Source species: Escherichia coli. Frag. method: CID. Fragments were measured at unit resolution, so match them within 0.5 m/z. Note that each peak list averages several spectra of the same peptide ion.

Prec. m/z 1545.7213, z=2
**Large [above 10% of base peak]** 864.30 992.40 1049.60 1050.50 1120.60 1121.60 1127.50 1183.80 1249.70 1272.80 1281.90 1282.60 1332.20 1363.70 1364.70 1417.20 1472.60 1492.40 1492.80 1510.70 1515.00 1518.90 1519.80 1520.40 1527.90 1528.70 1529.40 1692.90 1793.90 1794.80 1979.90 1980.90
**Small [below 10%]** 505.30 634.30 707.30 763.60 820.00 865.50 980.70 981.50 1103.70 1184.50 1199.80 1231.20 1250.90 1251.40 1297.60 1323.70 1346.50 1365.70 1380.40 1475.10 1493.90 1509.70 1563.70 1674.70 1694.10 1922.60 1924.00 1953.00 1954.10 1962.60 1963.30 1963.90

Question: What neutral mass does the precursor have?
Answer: The value is 3089.428 Da, the product of (m/z − 1.00728) and 2.

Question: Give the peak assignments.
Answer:
- 505.30: y4
- 634.30: y5
- 763.60: y6
- 864.30: y7
- 992.40: y8
- 1049.60: y9
- 1120.60: y10
- 1249.70: y11
- 1363.70: y12
- 1492.80: y13
- 1563.70: y14
- 1692.90: y15
- 1793.90: y16
- 1979.90: y18
- 1183.80: y21²⁺
- 1281.90: y23²⁺
- 1332.20: y24²⁺
- 1417.20: y26²⁺
- 1297.60: b12
- 1527.90: b14
- 1103.70: y10-NH3
- 1674.70: y15-H2O
- 1272.80: y23-H2O²⁺
- 707.30: b7-H2O
- 980.70: b9-H2O
- 1509.70: b14-H2O
- 1510.70: b14-NH3
- 1953.00: b18-H2O
- 1050.50: y9 isotope
- 1121.60: y10 isotope
- 1364.70: y12 isotope
- 1493.90: y13 isotope
- 1694.10: y15 isotope
- 1794.80: y16 isotope
- 1954.10: b18-H2O isotope
- 1980.90: y18 isotope

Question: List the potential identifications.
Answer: EQGLTPVLC(cam)IGETEAENEAGKTEEVC(cam)AR
Probability correct: 0.99

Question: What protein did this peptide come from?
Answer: Triosephosphate isomerase (tpiA, P0A858), residues 118 to 145.

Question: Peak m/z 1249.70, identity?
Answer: The peak at m/z 1249.70 is the ion y11, which here means the last 11 residues (EAGKTEEVCAR), charge 1+.